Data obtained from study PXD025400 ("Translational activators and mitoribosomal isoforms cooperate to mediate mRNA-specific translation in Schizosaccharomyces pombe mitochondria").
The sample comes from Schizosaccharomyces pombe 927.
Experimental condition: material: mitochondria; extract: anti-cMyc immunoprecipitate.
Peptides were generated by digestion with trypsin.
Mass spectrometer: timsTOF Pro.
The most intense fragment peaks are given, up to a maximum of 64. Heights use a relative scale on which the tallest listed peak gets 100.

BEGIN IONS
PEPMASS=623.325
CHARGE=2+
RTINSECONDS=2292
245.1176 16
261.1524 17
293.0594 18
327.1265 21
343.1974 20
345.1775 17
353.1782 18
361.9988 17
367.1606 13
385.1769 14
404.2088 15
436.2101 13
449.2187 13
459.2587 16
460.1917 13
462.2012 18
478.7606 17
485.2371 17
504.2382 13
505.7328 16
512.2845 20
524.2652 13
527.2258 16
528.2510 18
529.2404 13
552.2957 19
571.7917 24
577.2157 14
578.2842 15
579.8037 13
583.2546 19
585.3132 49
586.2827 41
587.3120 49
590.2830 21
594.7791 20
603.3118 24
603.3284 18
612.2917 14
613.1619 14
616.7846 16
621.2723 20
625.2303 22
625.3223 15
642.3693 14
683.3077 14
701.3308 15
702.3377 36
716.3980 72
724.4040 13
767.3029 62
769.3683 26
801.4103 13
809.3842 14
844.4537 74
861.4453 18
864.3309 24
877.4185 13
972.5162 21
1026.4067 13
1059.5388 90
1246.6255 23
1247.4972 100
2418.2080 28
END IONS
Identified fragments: 1059.54 [y9], 844.45 [y7], 716.40 [y6], 586.28 [y5-NH3], 603.31 [y5], 972.52 [y8], 343.20 [y3-NH3], 485.24 [int QIQD], 261.15 [y2], 625.32 [b6-H2O], 385.18 [b4-NH3], 579.80 [y10^2]
Possible peptides:
- SVSQQIQDVNK, almost certain
Mods: none | Molecular formula: C51H88N16O20 | Calculated monoisotopic mass: 1244.6361 Da | Share of listed intensity explained: 28% | Bonds covered: 7 of 10 | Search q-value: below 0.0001 | Order not fixed by the main ion series: Q7-V9, N10-K11